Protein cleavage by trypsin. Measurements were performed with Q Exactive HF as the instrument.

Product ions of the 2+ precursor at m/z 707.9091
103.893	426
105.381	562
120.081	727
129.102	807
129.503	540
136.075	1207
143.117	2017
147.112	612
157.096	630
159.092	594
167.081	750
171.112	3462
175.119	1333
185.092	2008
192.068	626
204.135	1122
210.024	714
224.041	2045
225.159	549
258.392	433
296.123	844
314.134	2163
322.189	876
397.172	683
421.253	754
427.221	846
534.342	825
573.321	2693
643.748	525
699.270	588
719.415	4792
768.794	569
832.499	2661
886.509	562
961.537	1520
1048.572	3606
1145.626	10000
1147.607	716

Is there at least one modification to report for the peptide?
No modifications to list.

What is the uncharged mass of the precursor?
1413.804 Da, calculated as (m/z − 1.00728) × 2.

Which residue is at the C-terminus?
R, that is, arginine.

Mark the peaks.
{"175.119": "y1", "322.189": "y2", "421.253": "y3", "534.342": "y4", "719.415": "y6", "832.499": "y7", "961.537": "y8", "1048.572": "y9", "1145.626": "y10", "573.321": "y10++", "171.112": "b2", "143.117": "a2", "157.096": "PS-CO internal", "167.081": "PS-H2O internal", "185.092": "PS internal", "296.123": "PSE-H2O internal", "314.134": "PSE internal", "120.081": "immonium F"}

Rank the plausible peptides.
* GLVPSELGQLVFR (confident, 99%)

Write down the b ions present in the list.
b2.